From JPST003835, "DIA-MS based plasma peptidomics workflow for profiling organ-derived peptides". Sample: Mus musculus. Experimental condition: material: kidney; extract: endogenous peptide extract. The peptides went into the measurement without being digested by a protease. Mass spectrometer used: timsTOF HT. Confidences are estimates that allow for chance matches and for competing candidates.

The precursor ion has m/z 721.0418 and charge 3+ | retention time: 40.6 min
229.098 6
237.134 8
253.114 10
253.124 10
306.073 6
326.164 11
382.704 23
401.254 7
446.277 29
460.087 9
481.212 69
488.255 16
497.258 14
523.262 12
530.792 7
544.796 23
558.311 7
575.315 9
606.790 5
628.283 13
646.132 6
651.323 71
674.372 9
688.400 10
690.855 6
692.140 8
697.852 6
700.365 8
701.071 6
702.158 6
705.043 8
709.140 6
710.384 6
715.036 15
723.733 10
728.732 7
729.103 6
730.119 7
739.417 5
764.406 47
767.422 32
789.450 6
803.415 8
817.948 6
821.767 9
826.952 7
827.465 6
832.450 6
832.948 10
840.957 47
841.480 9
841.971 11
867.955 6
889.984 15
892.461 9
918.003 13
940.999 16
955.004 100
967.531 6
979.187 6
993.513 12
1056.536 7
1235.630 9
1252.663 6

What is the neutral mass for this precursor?
2160.104 Da, obtained as 3 × (m/z − 1.00728).

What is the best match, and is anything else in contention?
{"HVASQQIQTLEKLGFPMYA": "secure, 99%"}

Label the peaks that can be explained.
mz,ion
229.098,int(PM)
237.134,b2
326.164,b6^2
382.704,b7^2
446.277,int(KLGF)
481.212,y4
488.255,b9-H2O^2
497.258,b9^2
523.262,b5
544.796,b10-H2O^2
628.283,y5
651.323,b6
715.036,precursor-H2O^3
764.406,b7
767.422,b14^2
832.450,b15-NH3^2
832.948,b15-NH3^2 M+1
840.957,b15^2
892.461,b8
955.004,b17^2
993.513,b9
1235.630,b11

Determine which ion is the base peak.
You are looking at b17^2 at m/z 955.004, which corresponds to the first 17 residues (HVASQQIQTLEKLGFPM), charge 2+.

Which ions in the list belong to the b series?
b2, b5, b6, b7, b8, b9, b11, b14, b15 and b17.

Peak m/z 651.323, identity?
The peak at m/z 651.323 comes from b6, that is, the first 6 residues (HVASQQ), charge 1+.